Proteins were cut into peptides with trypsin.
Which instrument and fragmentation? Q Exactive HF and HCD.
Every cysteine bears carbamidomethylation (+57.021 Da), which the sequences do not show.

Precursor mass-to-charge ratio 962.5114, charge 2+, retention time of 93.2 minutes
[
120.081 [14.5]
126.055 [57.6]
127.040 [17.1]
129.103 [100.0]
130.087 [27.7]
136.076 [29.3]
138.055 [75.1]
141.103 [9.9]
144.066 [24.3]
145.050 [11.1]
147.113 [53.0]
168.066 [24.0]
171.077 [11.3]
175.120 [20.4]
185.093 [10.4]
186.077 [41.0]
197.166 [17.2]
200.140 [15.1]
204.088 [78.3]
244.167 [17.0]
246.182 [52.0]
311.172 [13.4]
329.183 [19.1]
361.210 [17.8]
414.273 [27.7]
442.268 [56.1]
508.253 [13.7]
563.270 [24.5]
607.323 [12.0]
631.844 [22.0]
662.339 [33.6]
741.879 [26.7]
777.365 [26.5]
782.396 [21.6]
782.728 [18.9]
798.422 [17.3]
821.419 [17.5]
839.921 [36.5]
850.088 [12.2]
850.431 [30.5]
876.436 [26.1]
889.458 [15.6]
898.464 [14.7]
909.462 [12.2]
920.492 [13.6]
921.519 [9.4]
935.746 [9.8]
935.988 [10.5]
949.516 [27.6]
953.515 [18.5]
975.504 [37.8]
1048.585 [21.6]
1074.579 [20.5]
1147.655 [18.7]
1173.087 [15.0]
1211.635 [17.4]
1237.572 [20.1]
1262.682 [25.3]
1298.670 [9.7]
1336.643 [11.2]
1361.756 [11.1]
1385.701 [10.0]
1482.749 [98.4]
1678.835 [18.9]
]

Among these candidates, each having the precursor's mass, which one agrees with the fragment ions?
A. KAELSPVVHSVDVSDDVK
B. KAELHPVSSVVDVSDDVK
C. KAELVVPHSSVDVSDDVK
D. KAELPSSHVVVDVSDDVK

The answer is KAELPSSHVVVDVSDDVK, option D. Matched b and y fragment ions: 24 for A, 25 for B, 23 for C and 28 for D.

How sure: 99%
Annotated peaks: 129.10 y1-H2O+, 1482.75 y14+, 442.27 b4+, 147.11 y1+, 246.18 y2+, 975.50 y9+, 839.92 b16++, 662.34 y6+, 414.27 a4+, 130.09 y1-NH3+, 949.52 b9+, 741.88 y14++, 777.37 y7+, 876.44 y8+, 1262.68 b12+, 563.27 y5+, 631.84 b12++, 1048.59 b10+, 1074.58 y10+, 329.18 b3+, 1678.84 b16+, 1147.66 b11+, 361.21 y3+, 1211.64 y11+, 798.42 y15++, 889.46 b17++, 200.14 b2+, 898.46 y17++, 508.25 int PSSHV, 311.17 b3-H2O+, 607.32 int PSSHVV, 1361.76 b13+, 185.09 int PS, 1385.70 y13+, 1298.67 y12+, 921.52 a9+